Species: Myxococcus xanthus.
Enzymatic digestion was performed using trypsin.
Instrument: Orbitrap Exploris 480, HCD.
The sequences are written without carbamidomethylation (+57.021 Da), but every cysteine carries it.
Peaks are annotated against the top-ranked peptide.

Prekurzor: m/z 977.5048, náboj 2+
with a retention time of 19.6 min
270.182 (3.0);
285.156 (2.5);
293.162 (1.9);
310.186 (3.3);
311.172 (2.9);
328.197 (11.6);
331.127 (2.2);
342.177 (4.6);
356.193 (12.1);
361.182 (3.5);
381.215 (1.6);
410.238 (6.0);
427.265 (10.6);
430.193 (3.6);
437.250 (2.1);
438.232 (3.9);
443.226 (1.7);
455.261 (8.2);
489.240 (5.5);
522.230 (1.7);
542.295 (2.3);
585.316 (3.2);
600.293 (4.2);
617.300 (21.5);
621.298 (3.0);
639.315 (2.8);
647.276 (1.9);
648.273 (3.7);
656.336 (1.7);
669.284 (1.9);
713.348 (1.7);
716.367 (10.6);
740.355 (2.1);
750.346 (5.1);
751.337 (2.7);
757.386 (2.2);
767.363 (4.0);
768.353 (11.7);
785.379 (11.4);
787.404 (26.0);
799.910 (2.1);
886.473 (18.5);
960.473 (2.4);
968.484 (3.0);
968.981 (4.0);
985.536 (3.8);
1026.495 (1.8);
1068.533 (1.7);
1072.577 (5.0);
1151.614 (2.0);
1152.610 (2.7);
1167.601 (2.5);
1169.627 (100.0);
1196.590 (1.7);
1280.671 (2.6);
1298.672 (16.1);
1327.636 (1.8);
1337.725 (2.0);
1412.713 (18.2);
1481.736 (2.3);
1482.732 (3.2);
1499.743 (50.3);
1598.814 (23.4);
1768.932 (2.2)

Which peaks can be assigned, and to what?
361.18 y3+; 489.24 y4+; 617.30 y5+; 716.37 y6+; 787.40 y7+; 886.47 y8+; 985.54 y9+; 1072.58 y10+; 1169.63 y11+; 585.32 y11++; 1298.67 y12+; 1412.71 y13+; 1499.74 y14+; 1598.81 y15+; 799.91 y15++; 1768.93 y17+; 356.19 b4+; 455.26 b5+; 542.30 b6+; 656.34 b7+; 785.38 b8+; 1068.53 b11+; 1167.60 b12+; 1151.61 y11-H2O+; 1152.61 y11-NH3+; 1481.74 y14-H2O+; 437.25 b5-H2O+; 438.23 b5-NH3+; 639.32 b7-NH3+; 767.36 b8-H2O+; 768.35 b8-NH3+; 328.20 a4+; 427.27 a5+; 757.39 a8+; 968.98 parent-NH3++; 270.18 internal GIV; 331.13 internal SNE; 430.19 internal VSNE; 1482.73 y14-H2O+ isotope

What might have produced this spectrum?
GQGIVSNEPSVVAVQQDAR
Assignment confidence: 99%

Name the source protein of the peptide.
Cell shape-determining protein MreB (mreB, A0A7Y4M679), residues 28 to 46.